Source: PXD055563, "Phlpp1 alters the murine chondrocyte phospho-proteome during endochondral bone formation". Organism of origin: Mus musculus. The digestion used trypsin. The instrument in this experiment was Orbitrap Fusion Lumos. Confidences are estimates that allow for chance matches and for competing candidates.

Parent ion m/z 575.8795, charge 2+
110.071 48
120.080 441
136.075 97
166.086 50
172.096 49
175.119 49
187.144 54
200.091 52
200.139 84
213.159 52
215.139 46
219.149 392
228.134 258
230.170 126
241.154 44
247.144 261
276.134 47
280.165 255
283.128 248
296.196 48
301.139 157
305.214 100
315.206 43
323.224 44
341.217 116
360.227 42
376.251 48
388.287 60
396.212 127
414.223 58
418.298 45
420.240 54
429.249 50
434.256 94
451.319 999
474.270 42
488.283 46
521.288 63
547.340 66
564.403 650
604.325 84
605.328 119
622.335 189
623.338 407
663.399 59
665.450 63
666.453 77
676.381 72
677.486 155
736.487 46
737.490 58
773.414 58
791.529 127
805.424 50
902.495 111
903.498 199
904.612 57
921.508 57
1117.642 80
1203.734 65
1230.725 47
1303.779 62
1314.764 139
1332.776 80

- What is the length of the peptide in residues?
  Residue count: 7.

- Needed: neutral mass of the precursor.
  M = (m/z − 1.00728) × 2 = 1149.744 Da.

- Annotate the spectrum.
  Imm-F at 120.080; a2 at 219.149; b2 at 247.144; cleaved tag at 305.214; internal-LNL at 341.217; b3 at 360.227; y1 at 451.319; b4 at 474.270; y2 at 564.403; y3 at 677.486; y4 at 791.529; y5 at 904.612

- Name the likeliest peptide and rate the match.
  {"FVLNLIK[TMTpro]": "98%"}

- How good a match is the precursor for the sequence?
  Theory gives m/z 575.8796; the error is then -0.2 ppm.

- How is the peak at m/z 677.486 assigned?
  mz=677.486; ion=y3; description=the last 3 residues (LIK), charge 1+

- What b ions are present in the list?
  b2, b3 and b4.

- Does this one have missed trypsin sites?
  None were missed.